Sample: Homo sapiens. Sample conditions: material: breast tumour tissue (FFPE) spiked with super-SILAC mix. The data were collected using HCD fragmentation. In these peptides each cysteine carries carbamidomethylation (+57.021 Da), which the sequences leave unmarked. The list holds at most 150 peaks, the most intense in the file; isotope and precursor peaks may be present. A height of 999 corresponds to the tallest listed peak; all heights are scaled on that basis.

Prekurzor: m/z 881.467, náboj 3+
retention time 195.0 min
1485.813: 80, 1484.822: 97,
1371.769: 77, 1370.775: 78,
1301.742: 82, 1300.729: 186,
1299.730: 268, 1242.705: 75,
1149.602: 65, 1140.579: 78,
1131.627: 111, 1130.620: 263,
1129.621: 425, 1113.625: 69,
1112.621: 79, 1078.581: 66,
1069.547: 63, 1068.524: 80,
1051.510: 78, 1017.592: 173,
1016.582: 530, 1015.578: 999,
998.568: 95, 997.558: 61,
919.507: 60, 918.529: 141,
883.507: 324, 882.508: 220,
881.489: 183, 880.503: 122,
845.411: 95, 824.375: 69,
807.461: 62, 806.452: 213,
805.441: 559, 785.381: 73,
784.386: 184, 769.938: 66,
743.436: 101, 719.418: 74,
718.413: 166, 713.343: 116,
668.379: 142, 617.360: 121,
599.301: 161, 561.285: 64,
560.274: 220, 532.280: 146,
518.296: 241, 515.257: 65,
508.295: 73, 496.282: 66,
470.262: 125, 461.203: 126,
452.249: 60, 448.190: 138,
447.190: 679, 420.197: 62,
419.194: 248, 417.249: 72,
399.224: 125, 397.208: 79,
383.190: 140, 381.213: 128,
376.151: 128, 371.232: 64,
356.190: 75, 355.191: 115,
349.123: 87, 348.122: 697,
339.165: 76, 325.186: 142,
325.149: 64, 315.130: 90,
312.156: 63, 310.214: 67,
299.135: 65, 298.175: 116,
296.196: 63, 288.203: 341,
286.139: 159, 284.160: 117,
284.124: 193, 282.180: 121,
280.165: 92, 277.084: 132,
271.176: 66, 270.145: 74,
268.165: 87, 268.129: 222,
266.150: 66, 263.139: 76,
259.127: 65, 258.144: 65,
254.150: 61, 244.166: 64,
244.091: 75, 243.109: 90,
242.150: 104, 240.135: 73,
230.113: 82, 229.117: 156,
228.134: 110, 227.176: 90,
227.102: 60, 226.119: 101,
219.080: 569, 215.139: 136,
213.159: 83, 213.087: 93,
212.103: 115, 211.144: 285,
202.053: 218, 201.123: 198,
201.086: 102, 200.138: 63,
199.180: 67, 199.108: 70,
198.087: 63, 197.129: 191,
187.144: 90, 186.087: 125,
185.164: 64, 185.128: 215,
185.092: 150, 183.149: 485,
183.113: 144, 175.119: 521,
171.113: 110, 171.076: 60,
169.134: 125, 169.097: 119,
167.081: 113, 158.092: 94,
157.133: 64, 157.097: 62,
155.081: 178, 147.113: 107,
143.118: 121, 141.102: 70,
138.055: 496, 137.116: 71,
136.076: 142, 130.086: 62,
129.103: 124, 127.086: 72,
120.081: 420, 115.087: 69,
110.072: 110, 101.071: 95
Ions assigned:
m/z 1015.578: y9
m/z 348.122: b3
m/z 447.190: b4
m/z 219.080: b2
m/z 805.441: y7
m/z 1016.582: y9 iso1
m/z 175.119: y1
m/z 1129.621: y10
m/z 288.203: y2
m/z 1299.730: y12
m/z 1130.620: y10 iso1
m/z 419.194: a4
m/z 518.296: y4
m/z 268.129: int PST-H2O
m/z 560.274: b5
m/z 806.452: y7 iso1
m/z 284.124: b3-CH4SO
m/z 1300.729: y12 iso1
m/z 155.081: b2-CH4SO
m/z 1017.592: y9 iso2
m/z 718.413: y6
m/z 599.301: int PSTLAE
m/z 286.139: int PST
m/z 532.280: a5
m/z 325.186: int LNP
m/z 918.529: y8
m/z 383.190: b4-CH4SO
m/z 448.190: b4 iso1
m/z 376.151: int M(ox)EV
m/z 399.224: int IPST
m/z 470.262: int PSTLA
m/z 617.360: y5
m/z 298.175: int IPS
m/z 1131.627: y10 iso2
m/z 242.150: int AGL
m/z 1484.822: y14
m/z 845.411: b8
m/z 158.092: y1-NH3
m/z 280.165: int IPS-H2O
m/z 315.130: int AEN
m/z 243.109: int NAG
m/z 349.123: b3 iso1
m/z 1301.742: y12 iso2
m/z 1485.813: y14 iso1
m/z 1370.775: y13
m/z 1371.769: y13 iso1
m/z 356.190: int NAGL
m/z 1242.705: y11
m/z 719.418: y6 iso1
m/z 508.295: y9^2
m/z 417.249: y3
m/z 310.214: int VIP
m/z 271.176: y2-NH3
m/z 420.197: a4 iso1
m/z 807.461: y7 iso2
m/z 997.558: y9-H2O
Sequence: AM(ox)EVIPSTLAENAGLNPISTVTELR (confidence 99%)
Modified residues: oxidation on M2 | Calculated monoisotopic mass: 2641.3633 Da | Share of listed intensity explained: 52% | Protein: T-complex protein 1 subunit delta (CCT4, P50991) | Organism: Homo sapiens | Order not shown by the fragments: A1-M2, P6-T8, L9-E11